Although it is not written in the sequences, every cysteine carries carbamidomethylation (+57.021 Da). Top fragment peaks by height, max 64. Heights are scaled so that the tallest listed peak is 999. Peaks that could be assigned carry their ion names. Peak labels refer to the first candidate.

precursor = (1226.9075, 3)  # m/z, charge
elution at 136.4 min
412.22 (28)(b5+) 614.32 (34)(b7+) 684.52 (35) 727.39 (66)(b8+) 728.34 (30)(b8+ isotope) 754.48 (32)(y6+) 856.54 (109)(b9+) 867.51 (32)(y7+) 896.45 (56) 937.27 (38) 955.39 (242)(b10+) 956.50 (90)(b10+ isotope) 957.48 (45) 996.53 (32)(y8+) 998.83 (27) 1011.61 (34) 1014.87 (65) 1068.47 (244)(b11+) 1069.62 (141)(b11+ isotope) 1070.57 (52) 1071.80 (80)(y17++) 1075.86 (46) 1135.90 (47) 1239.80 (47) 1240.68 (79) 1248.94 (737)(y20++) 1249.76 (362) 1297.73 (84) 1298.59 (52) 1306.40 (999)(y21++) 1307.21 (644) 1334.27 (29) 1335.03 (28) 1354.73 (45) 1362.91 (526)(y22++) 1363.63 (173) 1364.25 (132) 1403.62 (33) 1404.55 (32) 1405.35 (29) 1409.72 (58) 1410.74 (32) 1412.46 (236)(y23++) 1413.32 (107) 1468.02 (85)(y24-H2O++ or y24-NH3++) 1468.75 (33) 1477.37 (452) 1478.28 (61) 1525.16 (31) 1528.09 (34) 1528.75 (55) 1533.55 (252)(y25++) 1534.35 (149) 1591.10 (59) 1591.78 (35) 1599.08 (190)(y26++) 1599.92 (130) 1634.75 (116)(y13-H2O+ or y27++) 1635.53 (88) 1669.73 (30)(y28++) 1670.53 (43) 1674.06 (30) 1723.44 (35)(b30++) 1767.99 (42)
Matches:
* GDPAAAMLEVLDPEQNNNFQDHYLELEYDLSK - very strong
Mods: none
Formula: C161H240N40O57S
Monoisotopic mass: 3677.6832 Da
Bonds covered: 14 of 31
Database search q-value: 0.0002
Species: Bdellovibrio bacteriovorus
Neutral mass: 3677.701 Da
Residues whose order the peaks leave open: G1-A4, P13-Q15, N16-L24, E27-L30, S31-K32

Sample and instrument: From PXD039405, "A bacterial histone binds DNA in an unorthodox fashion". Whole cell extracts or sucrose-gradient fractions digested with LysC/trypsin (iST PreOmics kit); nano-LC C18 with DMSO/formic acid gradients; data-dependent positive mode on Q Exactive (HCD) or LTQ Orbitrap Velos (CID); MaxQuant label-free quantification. Recorded for this sample: organism: Bdellovibrio bacteriovorus; material: cells; extract: sucrose gradient top fraction (soluble cytosolic proteins); method: LTQ Orbitrap Velos, CID, 120 min stepped gradient. Protease: trypsin. Fragmentation = CID. Fragment tolerance: 0.5 m/z.